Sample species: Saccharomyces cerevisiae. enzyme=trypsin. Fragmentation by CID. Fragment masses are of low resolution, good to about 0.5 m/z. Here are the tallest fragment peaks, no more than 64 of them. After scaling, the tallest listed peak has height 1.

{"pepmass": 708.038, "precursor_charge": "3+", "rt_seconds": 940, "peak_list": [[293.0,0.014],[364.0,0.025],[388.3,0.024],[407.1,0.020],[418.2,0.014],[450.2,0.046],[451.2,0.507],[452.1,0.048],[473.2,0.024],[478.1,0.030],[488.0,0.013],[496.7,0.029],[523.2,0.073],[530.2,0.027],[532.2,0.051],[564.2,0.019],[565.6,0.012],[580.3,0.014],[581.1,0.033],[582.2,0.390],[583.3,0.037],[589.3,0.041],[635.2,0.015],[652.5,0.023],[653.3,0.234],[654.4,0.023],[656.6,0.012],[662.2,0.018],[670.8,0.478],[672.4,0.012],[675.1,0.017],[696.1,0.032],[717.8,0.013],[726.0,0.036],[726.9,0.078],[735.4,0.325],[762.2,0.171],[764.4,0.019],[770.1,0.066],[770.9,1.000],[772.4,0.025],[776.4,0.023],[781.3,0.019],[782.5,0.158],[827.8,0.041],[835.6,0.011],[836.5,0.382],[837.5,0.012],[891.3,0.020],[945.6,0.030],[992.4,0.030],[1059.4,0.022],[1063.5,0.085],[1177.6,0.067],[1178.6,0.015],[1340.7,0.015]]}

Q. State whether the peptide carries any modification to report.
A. Yes (an iTRAQ 8-plex tag on the N-terminus and an iTRAQ 8-plex tag on K13).

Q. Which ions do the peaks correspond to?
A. 451.2: y1, 582.2: y2, 653.3: y3, 782.5: y4, 945.6: y5, 473.2: y5 2+, 1059.4: y6, 530.2: y6 2+, 776.4: b4, 992.4: b6, 496.7: b6 2+, 1063.5: b7, 532.2: b7 2+, 1177.6: b8, 589.3: b8 2+, 1340.7: b9, 670.8: b9 2+, 735.4: b10 2+, 770.9: b11 2+, 836.5: b12 2+, 523.2: b7-H2O 2+, 762.2: b11-H2O 2+ or b11-NH3 2+, 452.1: y1 isotope, 583.3: y2 isotope, 654.4: y3 isotope, 1178.6: b8 isotope

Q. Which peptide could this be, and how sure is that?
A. {"[+304.2054]-LQETDTANYEAMK[+304.2054]": "firm, 99%"}

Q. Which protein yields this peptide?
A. Eukaryotic translation initiation factor 3 subunit A (RPG1, P38249), residues 745 to 757.

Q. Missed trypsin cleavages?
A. There are none.

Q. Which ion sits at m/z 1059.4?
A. The signal at m/z 1059.4 is annotated y6: the last 6 residues (NYEAMK), charge 1+.